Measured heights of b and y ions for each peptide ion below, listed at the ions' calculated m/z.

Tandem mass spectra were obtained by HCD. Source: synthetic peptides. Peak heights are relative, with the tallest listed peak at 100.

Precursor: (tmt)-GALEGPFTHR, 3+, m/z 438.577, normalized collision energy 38
120.081 (4) (F immonium)
156.593 (3) (y2 2+)
175.119 (37) (y1)
207.116 (2) (y3 2+)
280.651 (1) (y4 2+)
287.192 (12) (b1)
312.178 (17) (y2)
329.177 (15) (y5 2+)
357.688 (5) (y6 2+)
358.229 (100) (b2)
413.226 (51) (y3)
471.313 (93) (b3)
560.294 (55) (y4)
600.355 (31) (b4)
657.377 (48) (b5)
714.368 (20) (y6)
843.411 (2) (y7)

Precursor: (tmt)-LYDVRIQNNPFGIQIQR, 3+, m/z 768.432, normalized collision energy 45
175.119 (59) (y1)
303.178 (9) (y2)
343.254 (35) (b1)
416.262 (9) (y3)
438.761 (5) (b5 2+)
495.303 (1) (b6 2+)
506.318 (18) (b2)
544.320 (11) (y4)
559.332 (4) (b7 2+)
616.353 (9) (b8 2+)
621.345 (100) (b3)
657.404 (5) (y5)
673.375 (30) (b9 2+)
714.426 (25) (y6)
720.413 (15) (b4)
721.901 (8) (b10 2+)
792.442 (2) (y13 2+)
795.435 (7) (b11 2+)
823.946 (17) (b12 2+)
841.976 (16) (y14 2+)
861.494 (16) (y7)
876.514 (1) (b5)
880.488 (2) (b13 2+)
899.490 (1) (y15 2+)
958.547 (35) (y8)
989.598 (1) (b6)
1065.089 (1) (b16 2+)
1072.590 (9) (y9)
1186.633 (8) (y10)
1231.700 (2) (b8)
1314.691 (6) (y11)
1345.743 (3) (b9)
1427.775 (5) (y12)

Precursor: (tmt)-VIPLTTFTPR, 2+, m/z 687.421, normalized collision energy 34
175.119 (7) (y1)
272.172 (12) (y2)
329.239 (100) (b1)
373.219 (3) (y3)
442.323 (90) (b2)
466.764 (3) (y8 2+)
520.288 (2) (y4)
523.306 (2) (y9 2+)
621.336 (2) (y5)
652.460 (4) (b4)
722.383 (3) (y6)
753.507 (4) (b5)
835.467 (2) (y7)
854.555 (4) (b6)
932.520 (47) (y8)
1001.623 (4) (b7)
1045.604 (18) (y9)
1102.671 (6) (b8)